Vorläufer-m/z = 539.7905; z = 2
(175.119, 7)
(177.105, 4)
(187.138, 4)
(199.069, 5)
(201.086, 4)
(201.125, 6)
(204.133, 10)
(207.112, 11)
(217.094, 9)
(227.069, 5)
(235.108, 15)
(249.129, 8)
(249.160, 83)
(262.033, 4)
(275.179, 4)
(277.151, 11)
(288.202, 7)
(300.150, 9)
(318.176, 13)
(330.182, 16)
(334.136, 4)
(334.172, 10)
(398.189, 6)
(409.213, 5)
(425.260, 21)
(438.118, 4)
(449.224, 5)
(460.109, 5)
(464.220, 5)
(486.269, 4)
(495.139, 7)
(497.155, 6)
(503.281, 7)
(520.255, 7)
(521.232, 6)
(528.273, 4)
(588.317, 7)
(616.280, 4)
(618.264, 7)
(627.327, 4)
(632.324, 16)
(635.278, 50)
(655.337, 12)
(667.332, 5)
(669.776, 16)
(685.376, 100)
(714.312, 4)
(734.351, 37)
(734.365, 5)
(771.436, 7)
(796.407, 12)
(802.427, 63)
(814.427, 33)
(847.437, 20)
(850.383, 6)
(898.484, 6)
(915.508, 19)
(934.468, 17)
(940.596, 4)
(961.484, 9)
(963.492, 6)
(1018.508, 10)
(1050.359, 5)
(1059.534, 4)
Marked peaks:
m/z 204.133: y2
m/z 249.160: a2
m/z 277.151: b2
m/z 334.172: b3
m/z 503.281: y5
m/z 632.324: y6
m/z 802.427: y8
m/z 898.484: y9-NH3
m/z 915.508: y9
Rank 1: YLGIEDLAGK
Confidence in the match: 99%
Other contenders: none found
Calculated mass: 1077.5706 Da; Precursor mass error: -3.9 ppm; Explained intensity: 27%; Cleavages seen: 6 of 9; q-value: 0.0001; Organism: Rattus norvegicus; Observed mass: 1077.566 Da

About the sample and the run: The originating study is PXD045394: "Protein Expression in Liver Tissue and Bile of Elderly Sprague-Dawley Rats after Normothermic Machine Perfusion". Organism(s): Rattus norvegicus. Conditions of this sample: strain: Sprague-Dawley; material: liver tissue. Proteins were subjected to digestion with trypsin. The instrument in this experiment was impact II.